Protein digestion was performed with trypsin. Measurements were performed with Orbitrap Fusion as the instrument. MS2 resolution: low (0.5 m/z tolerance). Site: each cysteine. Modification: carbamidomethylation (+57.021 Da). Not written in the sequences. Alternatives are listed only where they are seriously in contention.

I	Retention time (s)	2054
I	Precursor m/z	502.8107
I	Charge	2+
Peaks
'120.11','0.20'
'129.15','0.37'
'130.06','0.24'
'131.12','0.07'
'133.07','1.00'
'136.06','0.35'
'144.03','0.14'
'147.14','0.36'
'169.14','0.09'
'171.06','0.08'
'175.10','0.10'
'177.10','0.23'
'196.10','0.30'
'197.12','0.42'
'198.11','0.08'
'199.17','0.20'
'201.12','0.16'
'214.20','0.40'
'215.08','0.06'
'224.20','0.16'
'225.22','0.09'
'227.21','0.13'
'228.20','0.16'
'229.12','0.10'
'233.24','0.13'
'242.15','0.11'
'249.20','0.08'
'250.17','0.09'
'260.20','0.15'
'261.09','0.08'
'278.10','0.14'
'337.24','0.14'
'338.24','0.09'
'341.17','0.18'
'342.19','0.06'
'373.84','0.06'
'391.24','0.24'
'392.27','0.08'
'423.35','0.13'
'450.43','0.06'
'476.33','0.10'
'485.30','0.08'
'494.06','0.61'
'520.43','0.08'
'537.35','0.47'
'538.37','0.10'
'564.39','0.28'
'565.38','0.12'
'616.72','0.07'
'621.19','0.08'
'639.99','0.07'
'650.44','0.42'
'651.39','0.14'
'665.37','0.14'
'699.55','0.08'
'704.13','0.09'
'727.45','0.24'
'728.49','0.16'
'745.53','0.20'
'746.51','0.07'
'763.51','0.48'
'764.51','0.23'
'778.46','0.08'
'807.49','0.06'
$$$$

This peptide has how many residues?
Peptide length = 8 residues.

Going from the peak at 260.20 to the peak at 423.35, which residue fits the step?
They sit 163.15 apart, and that matches tyrosine (Y) (residue mass 163.06).

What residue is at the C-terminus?
Lysine (K)

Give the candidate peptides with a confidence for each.
QILLNYIK
Confidence: 0.99

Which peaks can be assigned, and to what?
147.14 is y1, 260.20 is y2, 423.35 is y3, 537.35 is y4, 650.44 is y5, 763.51 is y6, 242.15 is b2, 129.15 is y1-H2O, 520.43 is y4-NH3, 224.20 is b2-H2O, 337.24 is b3-H2O, 450.43 is b4-H2O, 564.39 is b5-H2O, 727.45 is b6-H2O, 214.20 is a2, 745.53 is b6 or y6-H2O, 494.06 is precursor-H2O++, 136.06 is imm(Y), 538.37 is y4 M+1, 651.39 is y5 M+1, 764.51 is y6 M+1

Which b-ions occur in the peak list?
b2.

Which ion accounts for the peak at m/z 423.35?
m/z 423.35: y3, the last 3 residues (YIK), charge 1+.

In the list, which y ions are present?
y1, y2, y3, y4, y5 and y6.

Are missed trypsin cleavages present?
It has none.